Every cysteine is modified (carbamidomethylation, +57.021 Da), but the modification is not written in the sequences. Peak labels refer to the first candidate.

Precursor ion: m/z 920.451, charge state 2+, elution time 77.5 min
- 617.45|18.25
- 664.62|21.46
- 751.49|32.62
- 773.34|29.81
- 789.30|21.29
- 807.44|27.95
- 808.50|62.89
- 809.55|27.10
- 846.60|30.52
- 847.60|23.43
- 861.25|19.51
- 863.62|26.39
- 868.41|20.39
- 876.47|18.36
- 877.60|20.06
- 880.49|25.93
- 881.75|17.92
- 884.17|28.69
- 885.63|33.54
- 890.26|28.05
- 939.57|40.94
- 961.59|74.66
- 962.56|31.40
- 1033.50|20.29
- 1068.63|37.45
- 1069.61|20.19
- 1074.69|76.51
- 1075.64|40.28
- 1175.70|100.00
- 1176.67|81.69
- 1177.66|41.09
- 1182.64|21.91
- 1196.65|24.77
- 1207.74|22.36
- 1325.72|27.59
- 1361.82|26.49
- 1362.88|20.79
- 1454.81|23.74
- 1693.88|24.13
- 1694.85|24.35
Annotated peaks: 617.45 y5, 846.60 y7 +ND, 961.59 y8 +D, 1074.69 y9 +L, 1175.70 y10 +T, 1361.82 y11 +W, 863.62 y14++ +YNS, 1693.88 b14, 962.56 y8 M+1, 1075.64 y9 M+1, 1176.67 y10 M+1, 1362.88 y11 M+1, 1694.85 b14 M+1
Best hit: NYNSWTLDNDIMLIK
ID confidence: very strong, 99%
Mods: none; Chemical formula: C82H126N20O26S; Explained intensity: 44%; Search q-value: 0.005; Precursor neutral mass: 1838.887 Da; Peptide ends: one end was not made by the enzyme

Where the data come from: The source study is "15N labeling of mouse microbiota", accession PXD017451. Sample conditions: organism: Mus musculus gut microbiota; material: stool; treatment: 15N-labelled diet; mixture: labelled sample plus unlabelled day 0 reference. The protein sample was treated with trypsin for digestion. Instrument = LTQ Orbitrap Elite; fragmentation = CID. The fragment scans are low resolution (about ±0.5 m/z).